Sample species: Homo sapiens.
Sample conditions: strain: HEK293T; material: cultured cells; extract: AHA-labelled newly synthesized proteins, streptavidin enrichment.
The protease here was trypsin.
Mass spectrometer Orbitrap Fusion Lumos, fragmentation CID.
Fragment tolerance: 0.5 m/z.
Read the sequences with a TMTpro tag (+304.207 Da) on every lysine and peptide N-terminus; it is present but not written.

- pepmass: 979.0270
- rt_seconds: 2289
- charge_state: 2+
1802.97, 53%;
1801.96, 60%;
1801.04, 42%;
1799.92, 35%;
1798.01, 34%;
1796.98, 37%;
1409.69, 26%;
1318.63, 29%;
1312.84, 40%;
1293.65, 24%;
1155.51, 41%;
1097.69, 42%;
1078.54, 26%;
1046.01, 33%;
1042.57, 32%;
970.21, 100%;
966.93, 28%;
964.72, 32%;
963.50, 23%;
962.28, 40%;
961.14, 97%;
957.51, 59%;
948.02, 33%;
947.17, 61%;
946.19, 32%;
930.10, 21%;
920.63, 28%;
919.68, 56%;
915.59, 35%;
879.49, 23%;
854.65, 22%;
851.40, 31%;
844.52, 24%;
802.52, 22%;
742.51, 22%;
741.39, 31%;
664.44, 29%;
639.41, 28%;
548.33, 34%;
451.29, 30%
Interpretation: EMVSQYLYTSK
Confidence: 99%
Modifications: only the fixed ones | Molecular formula: C76[13C]14H143N15[15N]4O26S | Mass error: -6.6 ppm | Bonds covered: 6 of 10 | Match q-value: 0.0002 | Protein: Protein diaphanous homolog 1 (DIAPH1, O60610) | Precursor neutral mass: 1956.039 Da | Residues the ladder does not order: E1-V3, S4-Q5, T9-S10
Peak assignments: 451.29 (y1), 639.41 (y3), 802.52 (y4), 915.59 (y5), 1078.54 (y6), 1293.65 (y8), 664.44 (b3), 879.49 (b5), 1042.57 (b6), 1155.51 (b7), 1318.63 (b8), 970.21 (p-H2O++)